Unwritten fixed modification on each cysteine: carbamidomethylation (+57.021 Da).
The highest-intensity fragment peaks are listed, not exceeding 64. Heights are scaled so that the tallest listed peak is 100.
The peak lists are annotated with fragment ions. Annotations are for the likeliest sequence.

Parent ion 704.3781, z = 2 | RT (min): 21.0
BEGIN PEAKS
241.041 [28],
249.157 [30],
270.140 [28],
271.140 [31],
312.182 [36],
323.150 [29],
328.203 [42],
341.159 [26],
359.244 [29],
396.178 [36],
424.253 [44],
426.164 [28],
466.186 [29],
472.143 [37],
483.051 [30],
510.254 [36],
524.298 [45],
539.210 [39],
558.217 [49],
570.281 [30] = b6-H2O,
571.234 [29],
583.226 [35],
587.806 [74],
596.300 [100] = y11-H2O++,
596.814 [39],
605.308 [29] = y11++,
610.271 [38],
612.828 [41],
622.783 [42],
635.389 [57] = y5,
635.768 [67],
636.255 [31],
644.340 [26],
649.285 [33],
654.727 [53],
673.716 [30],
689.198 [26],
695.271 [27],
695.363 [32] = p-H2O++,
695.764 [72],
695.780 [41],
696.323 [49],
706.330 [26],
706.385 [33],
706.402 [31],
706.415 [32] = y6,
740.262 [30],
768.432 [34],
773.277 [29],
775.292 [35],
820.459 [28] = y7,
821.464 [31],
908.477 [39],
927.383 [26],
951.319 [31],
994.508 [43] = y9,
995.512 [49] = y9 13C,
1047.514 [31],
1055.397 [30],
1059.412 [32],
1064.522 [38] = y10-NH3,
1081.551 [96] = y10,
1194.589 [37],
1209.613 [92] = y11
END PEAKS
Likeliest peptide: VVQSSSNAIYLAR (99%)
Formula: C61H102N18O20; Theoretical neutral mass: 1406.7518 Da; Mass error: -7.2 ppm; Explained intensity: 25%; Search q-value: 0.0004; Stretches of unproven order: I9-R13

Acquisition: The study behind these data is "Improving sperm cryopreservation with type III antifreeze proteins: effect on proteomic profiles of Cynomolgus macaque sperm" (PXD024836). Recorded for this sample: organism: Macaca fascicularis; material: sperm. Digestion: trypsin. Acquisition was done on timsTOF Pro.